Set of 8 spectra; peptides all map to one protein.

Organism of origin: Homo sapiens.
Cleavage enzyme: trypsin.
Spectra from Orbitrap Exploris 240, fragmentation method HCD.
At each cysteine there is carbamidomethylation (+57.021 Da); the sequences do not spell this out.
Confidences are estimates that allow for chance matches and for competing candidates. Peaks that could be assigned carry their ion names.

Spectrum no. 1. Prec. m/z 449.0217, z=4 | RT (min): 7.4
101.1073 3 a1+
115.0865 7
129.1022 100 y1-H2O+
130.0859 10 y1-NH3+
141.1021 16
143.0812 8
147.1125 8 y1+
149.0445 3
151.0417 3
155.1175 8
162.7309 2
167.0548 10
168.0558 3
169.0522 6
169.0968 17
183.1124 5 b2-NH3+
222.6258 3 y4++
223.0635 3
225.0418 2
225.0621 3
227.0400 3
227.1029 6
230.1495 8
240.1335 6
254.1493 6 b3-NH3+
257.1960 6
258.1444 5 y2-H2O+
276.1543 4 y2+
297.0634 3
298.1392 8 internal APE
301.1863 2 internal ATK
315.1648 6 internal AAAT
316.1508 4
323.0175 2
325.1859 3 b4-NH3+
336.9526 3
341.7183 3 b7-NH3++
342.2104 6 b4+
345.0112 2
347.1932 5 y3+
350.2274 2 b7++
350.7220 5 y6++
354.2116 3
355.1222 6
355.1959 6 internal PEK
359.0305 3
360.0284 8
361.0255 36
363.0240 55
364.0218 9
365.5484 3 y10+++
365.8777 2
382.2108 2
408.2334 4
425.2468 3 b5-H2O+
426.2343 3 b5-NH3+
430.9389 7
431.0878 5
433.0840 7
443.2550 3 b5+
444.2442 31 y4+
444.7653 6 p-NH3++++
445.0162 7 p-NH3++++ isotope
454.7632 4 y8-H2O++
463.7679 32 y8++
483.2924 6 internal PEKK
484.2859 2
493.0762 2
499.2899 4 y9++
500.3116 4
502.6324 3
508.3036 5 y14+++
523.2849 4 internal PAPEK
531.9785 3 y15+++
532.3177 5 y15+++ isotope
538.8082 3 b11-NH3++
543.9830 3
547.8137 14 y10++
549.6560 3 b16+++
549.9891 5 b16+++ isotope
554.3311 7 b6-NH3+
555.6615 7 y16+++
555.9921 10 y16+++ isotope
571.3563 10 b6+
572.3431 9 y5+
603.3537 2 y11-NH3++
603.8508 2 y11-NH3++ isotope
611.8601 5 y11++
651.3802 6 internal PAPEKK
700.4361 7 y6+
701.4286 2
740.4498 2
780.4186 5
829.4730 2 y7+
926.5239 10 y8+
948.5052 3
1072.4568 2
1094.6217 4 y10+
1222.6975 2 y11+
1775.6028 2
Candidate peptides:
- KAAATKKPAPEKKPAEK [confident]

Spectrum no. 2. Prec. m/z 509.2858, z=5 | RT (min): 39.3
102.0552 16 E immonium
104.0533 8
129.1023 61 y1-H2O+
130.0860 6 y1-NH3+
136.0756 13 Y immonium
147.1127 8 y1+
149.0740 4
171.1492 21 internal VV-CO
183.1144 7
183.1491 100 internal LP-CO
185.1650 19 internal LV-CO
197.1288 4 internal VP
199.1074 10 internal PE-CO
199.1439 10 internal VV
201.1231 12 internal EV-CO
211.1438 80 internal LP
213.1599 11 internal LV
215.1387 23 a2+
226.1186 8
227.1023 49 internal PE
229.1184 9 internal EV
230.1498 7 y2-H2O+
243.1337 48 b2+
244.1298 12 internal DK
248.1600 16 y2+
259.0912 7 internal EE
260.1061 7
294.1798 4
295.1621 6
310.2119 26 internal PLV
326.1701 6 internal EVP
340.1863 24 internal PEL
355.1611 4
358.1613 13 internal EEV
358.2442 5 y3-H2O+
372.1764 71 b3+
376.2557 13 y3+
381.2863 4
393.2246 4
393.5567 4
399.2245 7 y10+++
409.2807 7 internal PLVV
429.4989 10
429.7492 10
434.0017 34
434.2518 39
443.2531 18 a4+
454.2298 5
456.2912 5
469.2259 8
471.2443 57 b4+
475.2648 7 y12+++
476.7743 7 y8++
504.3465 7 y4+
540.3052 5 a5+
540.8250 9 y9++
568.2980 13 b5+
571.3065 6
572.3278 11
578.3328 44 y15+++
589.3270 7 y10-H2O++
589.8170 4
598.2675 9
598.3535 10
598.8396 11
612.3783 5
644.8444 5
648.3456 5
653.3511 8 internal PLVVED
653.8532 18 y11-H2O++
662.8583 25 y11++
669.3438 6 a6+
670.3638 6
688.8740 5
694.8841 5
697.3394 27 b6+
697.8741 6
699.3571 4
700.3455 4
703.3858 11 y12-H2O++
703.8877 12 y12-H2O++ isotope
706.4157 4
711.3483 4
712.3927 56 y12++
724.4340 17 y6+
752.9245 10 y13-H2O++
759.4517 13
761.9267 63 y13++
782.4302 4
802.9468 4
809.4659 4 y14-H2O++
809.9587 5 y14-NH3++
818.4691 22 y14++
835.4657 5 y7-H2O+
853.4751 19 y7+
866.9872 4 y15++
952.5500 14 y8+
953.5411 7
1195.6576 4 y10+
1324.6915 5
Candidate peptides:
- IEEVPELPLVVEDKVEGYKKTK [confident]

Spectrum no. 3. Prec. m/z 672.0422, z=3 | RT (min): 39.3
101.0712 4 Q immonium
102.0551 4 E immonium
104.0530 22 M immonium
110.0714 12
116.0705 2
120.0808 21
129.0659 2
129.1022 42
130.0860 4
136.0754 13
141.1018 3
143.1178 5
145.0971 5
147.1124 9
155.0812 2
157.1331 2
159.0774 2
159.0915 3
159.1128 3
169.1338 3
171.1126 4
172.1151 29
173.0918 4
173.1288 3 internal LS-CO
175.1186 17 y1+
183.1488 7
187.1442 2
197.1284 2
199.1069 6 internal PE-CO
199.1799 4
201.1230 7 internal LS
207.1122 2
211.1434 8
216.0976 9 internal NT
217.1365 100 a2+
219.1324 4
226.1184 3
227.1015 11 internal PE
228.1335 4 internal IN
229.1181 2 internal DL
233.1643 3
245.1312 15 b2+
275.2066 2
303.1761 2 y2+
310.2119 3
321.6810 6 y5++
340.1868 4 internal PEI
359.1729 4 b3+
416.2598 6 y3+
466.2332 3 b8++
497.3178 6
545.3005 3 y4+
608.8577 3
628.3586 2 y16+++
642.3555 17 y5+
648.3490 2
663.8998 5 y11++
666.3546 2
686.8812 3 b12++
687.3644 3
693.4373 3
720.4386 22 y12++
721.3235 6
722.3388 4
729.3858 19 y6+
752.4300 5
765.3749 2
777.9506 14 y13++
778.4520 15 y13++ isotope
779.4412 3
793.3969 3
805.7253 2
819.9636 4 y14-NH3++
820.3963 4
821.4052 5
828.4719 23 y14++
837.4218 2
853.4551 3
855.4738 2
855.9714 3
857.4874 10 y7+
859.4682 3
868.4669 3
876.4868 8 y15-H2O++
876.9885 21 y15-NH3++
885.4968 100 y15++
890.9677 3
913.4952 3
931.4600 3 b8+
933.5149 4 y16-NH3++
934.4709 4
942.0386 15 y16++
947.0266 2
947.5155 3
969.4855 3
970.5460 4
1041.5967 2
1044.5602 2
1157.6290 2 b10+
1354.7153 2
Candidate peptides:
- MINTDLSRILKSPEIQR [confident]

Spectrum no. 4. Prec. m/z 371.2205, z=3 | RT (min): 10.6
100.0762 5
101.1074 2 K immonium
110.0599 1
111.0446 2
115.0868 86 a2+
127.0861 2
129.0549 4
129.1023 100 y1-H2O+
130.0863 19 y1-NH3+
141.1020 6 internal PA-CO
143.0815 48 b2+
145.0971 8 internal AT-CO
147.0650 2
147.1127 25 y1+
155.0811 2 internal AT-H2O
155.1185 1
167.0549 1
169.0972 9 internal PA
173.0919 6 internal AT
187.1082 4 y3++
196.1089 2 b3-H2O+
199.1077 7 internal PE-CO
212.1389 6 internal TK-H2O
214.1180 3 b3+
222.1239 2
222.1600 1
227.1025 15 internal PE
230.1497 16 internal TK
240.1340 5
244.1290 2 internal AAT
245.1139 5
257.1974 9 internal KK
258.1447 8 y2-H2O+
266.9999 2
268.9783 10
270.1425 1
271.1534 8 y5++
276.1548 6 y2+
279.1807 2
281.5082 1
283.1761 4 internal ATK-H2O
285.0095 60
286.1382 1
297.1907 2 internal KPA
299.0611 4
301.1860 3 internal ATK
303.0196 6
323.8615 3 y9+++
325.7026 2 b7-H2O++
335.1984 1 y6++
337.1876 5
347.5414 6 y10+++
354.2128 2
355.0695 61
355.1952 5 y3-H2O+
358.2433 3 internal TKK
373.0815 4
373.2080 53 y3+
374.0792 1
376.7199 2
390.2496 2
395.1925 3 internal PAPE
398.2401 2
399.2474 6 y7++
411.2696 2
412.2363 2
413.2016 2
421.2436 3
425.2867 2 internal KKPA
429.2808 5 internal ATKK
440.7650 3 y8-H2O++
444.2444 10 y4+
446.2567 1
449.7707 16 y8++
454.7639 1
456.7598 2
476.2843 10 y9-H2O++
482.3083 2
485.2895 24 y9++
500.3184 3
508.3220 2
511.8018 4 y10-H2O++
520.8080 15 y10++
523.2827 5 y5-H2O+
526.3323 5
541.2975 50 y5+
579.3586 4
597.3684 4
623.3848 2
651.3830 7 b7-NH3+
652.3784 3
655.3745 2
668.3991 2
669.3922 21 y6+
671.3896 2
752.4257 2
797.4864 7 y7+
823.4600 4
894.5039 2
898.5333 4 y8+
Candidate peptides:
- AAATKKPAPEK [confident]

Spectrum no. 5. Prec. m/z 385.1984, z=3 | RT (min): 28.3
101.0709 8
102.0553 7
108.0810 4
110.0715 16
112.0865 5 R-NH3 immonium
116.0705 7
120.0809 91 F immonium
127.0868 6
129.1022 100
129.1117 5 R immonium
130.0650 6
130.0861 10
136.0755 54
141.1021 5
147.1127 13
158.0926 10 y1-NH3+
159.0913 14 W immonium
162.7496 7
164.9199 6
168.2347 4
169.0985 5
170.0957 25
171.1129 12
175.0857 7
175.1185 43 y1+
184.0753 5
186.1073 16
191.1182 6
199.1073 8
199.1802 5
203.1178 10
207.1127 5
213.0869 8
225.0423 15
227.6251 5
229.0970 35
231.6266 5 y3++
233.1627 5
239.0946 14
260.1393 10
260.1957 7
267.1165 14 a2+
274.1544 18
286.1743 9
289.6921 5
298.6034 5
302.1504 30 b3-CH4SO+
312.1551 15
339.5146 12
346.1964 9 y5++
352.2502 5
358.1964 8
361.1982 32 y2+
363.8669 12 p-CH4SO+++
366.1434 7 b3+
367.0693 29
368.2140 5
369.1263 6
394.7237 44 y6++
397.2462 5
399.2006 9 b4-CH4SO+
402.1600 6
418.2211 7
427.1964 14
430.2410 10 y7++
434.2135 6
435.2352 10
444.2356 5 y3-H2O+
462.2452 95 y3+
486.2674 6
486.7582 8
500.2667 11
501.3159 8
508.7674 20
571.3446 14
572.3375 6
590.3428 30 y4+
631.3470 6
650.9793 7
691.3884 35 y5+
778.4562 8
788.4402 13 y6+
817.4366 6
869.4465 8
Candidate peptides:
- M(ox)FAPTKTWR [confident]

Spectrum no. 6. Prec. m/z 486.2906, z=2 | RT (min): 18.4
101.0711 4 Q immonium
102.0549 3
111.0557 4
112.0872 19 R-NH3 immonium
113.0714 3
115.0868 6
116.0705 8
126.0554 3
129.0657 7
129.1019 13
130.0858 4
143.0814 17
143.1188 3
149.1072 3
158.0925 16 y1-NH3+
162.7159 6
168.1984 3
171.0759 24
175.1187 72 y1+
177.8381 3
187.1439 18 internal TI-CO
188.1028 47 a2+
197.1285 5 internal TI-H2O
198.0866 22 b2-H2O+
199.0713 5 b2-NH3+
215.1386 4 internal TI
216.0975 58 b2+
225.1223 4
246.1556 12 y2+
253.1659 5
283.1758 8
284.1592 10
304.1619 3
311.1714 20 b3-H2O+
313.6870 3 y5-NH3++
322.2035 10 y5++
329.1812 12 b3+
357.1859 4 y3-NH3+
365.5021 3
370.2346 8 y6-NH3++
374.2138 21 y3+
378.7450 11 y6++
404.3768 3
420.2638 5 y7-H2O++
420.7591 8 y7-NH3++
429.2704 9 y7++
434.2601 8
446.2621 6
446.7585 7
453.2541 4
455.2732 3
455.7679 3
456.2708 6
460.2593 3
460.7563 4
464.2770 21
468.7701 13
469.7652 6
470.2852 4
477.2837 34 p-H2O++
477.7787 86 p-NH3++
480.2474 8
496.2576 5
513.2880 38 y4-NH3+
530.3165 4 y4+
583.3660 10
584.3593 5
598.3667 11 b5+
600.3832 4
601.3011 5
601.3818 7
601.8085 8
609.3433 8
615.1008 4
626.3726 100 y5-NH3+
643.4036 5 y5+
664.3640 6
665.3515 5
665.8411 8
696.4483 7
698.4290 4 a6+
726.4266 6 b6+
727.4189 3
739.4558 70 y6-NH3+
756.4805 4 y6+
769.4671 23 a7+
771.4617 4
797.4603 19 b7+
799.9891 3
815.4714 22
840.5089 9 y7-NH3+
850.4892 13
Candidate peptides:
- NTILRQAR [confident]

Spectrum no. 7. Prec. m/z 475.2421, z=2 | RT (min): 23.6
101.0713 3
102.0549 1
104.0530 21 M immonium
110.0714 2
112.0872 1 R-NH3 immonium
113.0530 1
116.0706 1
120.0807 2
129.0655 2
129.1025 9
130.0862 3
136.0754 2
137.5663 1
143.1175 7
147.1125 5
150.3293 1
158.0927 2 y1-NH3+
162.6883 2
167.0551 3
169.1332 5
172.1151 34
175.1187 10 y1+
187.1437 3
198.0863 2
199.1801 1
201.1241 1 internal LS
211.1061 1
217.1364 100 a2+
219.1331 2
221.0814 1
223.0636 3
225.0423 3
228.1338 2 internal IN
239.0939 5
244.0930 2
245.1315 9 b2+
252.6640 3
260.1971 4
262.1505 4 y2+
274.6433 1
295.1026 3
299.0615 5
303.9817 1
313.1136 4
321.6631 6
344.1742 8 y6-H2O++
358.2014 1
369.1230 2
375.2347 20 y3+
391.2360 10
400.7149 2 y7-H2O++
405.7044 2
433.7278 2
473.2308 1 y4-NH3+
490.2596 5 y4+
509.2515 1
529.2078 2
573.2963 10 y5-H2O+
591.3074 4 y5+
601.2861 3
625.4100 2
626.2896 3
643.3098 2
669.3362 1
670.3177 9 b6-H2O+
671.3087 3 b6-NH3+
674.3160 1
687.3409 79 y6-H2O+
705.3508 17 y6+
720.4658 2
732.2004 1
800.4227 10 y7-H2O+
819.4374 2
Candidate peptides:
- MINTDLSR [confident]

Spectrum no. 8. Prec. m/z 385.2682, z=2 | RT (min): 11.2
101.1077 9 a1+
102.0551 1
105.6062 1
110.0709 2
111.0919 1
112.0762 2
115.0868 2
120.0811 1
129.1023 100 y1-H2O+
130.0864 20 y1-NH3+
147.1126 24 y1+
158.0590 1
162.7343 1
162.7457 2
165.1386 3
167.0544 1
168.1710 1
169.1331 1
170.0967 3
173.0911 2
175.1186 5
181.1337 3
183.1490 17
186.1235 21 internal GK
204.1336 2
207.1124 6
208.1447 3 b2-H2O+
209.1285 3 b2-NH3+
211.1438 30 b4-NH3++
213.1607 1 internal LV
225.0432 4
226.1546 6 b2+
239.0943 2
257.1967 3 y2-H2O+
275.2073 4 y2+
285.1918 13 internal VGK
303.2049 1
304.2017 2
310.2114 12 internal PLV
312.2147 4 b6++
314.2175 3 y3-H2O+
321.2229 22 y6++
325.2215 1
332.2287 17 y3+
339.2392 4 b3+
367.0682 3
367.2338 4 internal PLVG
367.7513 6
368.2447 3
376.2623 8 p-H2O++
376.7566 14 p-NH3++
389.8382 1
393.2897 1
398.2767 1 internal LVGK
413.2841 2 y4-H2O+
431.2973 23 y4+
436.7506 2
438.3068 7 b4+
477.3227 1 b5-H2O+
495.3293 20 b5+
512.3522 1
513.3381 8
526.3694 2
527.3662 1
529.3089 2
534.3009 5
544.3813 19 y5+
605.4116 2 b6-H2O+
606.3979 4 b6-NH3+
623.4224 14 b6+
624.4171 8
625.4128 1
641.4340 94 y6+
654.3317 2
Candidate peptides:
- KPLVGKK [confident]

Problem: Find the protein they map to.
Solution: Large ribosomal subunit protein uL4 (RPL4, P36578).

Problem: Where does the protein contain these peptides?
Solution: MFAPTKTWR (101-109), IEEVPELPLVVEDKVEGYKKTK (144-165), MINTDLSR (284-291), MINTDLSRILKSPEIQR (284-300), NTILRQAR (338-345), KPLVGKK (394-400), KAAATKKPAPEKKPAEK (400-416), AAATKKPAPEK (401-411).

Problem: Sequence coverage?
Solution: 79 of 427 amino acid residues (19%).